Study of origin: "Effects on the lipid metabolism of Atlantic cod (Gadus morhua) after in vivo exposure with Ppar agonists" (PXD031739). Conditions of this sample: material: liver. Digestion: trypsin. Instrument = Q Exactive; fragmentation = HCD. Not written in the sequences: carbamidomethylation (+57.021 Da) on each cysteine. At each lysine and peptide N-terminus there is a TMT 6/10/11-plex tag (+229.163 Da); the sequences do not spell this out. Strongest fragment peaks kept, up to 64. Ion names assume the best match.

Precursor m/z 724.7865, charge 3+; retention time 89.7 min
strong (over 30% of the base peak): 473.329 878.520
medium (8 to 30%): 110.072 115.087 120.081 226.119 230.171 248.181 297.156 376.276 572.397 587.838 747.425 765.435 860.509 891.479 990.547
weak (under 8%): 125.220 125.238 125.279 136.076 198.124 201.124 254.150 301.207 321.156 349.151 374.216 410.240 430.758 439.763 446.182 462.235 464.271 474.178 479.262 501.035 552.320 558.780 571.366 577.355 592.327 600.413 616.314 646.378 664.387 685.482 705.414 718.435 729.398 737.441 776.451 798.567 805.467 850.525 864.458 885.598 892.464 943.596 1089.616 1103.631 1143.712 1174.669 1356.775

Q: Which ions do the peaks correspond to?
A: 473.329: y2 | 878.520: b6 | 226.119: PQ internal | 765.435: b5 | 376.276: y1 | 297.156: PQA internal | 230.171: cleaved tag | 572.397: y3 | 860.509: b6-H2O | 747.425: b5-H2O | 685.482: y4 | 577.355: b3 | 664.387: b4 | 850.525: a6 | 464.271: b2 | 136.076: Imm-Y | 885.598: y6 | 201.124: LS internal | 1103.631: b8 | 198.124: PQ-CO internal | 410.240: LPQA internal | 798.567: y5 | 737.441: a5 | 1356.775: b11-H2O | 1174.669: b9 | 646.378: b4-H2O | 301.207: b1

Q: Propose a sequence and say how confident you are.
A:
1. AYLSTLPQALSLLVPK [very high]

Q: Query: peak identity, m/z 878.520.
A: m/z 878.520 is assigned as b6, that is, the first 6 residues (AYLSTL), charge 1+.

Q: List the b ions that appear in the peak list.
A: b1, b2, b3, b4, b5, b6, b8 and b9.

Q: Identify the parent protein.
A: Rho GTPase-activating protein 35 (A0A8C4Z6U1), residues 341 to 356.

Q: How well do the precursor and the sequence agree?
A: The error is +1.9 ppm relative to the theoretical m/z of 724.7851.